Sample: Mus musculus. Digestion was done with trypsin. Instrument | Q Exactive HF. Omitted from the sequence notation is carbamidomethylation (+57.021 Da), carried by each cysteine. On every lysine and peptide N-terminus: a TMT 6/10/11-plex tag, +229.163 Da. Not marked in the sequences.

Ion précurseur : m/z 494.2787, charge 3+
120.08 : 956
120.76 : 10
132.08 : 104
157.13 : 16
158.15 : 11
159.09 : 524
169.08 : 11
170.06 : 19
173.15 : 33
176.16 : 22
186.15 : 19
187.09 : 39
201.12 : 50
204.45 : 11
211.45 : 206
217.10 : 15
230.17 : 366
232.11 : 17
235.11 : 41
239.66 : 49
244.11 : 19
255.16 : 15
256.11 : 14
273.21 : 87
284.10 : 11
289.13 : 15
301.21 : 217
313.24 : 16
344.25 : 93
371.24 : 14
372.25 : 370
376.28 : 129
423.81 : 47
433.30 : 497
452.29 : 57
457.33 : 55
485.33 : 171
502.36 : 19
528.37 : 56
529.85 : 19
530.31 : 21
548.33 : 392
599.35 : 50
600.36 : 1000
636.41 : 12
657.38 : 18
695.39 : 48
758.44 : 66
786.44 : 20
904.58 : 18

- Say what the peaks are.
  376.28 y(1) +K, 433.30 y(2) +G, 548.33 y(3) +D, 695.39 y(4) +F, 301.21 b(1) +A, 372.25 b(2) +A, 485.33 b(3) +I, 600.36 b(4) +D, 786.44 b(5) +W, 530.31 y(3)-H2O, 273.21 a(1), 344.25 a(2), 457.33 a(3), 758.44 a(5), 120.08 imm. F, 159.09 imm. W, 230.17 whole tag

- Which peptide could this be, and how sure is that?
    AAIDWFDGK [99%]

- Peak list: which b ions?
  b1, b2, b3, b4 and b5.

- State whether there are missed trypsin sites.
  None.